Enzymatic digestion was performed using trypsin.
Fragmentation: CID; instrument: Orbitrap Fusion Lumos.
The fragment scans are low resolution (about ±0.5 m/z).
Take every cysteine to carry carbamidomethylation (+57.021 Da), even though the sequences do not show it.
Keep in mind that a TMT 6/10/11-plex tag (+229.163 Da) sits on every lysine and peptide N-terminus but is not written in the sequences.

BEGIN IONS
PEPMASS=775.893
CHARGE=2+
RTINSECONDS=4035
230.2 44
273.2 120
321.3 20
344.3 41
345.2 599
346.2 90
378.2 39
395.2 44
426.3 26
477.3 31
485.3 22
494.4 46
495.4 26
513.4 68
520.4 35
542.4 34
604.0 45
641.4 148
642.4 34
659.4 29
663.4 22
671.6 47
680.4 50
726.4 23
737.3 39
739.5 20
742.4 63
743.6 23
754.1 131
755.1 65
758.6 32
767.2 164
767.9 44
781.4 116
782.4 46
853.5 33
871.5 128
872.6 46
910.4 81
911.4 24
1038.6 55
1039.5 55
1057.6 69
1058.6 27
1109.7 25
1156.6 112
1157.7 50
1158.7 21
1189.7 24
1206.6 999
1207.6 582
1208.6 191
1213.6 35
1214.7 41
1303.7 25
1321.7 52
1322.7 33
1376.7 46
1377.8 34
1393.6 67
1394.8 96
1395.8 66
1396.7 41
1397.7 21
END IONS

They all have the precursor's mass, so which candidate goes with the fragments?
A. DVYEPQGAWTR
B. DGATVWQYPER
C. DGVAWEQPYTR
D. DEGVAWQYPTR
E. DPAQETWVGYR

Answer E: DPAQETWVGYR. Matches (b and y ions) = 4 for A, 5 for B, 5 for C, 4 for D and 17 for E.

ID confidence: confident, 99%
Fragment ions: 321.3 [y2-NH3] | 345.2 [b1] | 378.2 [y3-NH3] | 395.2 [y3] | 477.3 [y4-NH3] | 485.3 [a3] | 494.4 [y4] | 513.4 [b3] | 604.0 [y10^2] | 641.4 [b4] | 642.4 [b4 iso1] | 663.4 [y5-NH3] | 680.4 [y5] | 742.4 [a5] | 767.2 [precursor-H2O^2] | 781.4 [y6] | 782.4 [y6 iso1] | 853.5 [b6-H2O] | 871.5 [b6] | 872.6 [b6 iso1] | 910.4 [y7] | 911.4 [y7 iso1] | 1038.6 [y8] | 1057.6 [b7] | 1058.6 [b7 iso1] | 1109.7 [y9] | 1156.6 [b8] | 1157.7 [b8 iso1] | 1189.7 [y10-NH3] | 1206.6 [y10] | 1207.6 [y10 iso1] | 1213.6 [b9] | 1376.7 [b10] | 1377.8 [b10 iso1]